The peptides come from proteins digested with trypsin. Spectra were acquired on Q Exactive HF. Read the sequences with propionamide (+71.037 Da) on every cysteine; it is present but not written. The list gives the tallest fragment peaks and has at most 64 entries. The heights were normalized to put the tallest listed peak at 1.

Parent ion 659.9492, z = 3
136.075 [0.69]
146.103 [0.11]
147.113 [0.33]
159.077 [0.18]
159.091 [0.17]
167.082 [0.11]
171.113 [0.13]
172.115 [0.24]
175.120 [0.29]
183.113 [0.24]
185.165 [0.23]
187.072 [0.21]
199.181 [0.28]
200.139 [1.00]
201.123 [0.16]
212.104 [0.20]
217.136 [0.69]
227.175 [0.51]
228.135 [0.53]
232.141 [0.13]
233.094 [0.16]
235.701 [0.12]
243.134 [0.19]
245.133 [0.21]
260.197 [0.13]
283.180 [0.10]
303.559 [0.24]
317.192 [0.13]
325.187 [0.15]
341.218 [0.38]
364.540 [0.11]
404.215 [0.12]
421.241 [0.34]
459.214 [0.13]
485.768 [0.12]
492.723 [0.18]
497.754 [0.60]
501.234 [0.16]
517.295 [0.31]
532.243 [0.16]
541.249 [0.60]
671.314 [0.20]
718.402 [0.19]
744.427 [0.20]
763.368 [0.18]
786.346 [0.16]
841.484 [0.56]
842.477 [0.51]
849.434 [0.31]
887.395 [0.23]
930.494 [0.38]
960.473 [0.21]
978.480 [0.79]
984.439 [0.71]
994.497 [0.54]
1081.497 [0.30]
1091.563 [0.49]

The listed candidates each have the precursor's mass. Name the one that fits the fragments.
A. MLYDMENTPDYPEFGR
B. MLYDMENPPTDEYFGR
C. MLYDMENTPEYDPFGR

Answer B: MLYDMENPPTDEYFGR. Ion types: b and y; matched: 5 for A, 10 for B and 5 for C.

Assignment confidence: 99%
Peak assignments:
* 175.12 = y1
* 232.14 = y2
* 671.31 = y5
* 786.35 = y6
* 887.40 = y7
* 984.44 = y8
* 492.72 = y8(2+)
* 1081.50 = y9
* 541.25 = y9(2+)
* 245.13 = b2
* 532.24 = y9-18(2+)
* 217.14 = a2
* 136.08 = imm(Y)
Probable co-eluting peptide: NLIEMSELEIK, charge 2, m/z 659.85; its peaks: y1 147.11, b2 228.14, y2 260.20, b3 341.22, y6 718.40, y8 978.48, y9 1091.56